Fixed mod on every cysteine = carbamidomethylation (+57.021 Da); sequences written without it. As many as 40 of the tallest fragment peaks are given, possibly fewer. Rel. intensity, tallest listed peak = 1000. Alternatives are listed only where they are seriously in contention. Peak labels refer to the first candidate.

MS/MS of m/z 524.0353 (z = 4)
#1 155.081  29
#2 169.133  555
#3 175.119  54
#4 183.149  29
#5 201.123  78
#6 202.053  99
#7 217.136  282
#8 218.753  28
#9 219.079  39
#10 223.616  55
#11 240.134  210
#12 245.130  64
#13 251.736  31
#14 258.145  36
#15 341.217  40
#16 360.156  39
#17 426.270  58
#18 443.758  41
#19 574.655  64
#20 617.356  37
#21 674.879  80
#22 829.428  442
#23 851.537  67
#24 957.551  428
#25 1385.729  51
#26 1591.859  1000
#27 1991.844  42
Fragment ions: 1591.859 y13+; 957.551 y8+; 217.136 a2+; 240.134 int. EK-H2O; 245.130 b2+; 175.119 y1+; 443.758 y7++; 360.156 int. PFD; 258.145 int. EK
Candidates, best first: {"LMEKPFDFKALAERLER": 0.90}
Calculated mass: 2092.1139 Da | Precursor mass error: -0.9 ppm | Cleavages seen: 5 of 16 | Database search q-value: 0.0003 | Protein match: Putative Sm-like ribonucleoprotein, core (Modular protein) (NVIE_022540, A0A060HMY4) | Neutral mass: 2092.112 Da | Order not shown by the fragments: L1-M2, E3-K4, P5-K9, L11-E16

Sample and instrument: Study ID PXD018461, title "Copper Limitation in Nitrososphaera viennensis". The sample analysed here came from Nitrososphaera viennensis EN76. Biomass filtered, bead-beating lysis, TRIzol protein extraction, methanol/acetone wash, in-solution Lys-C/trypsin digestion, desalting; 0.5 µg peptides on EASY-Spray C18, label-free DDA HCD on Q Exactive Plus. Cleavage enzyme: trypsin. Data acquired on Q Exactive Plus. Note that fragments of known charge are reported as if singly charged.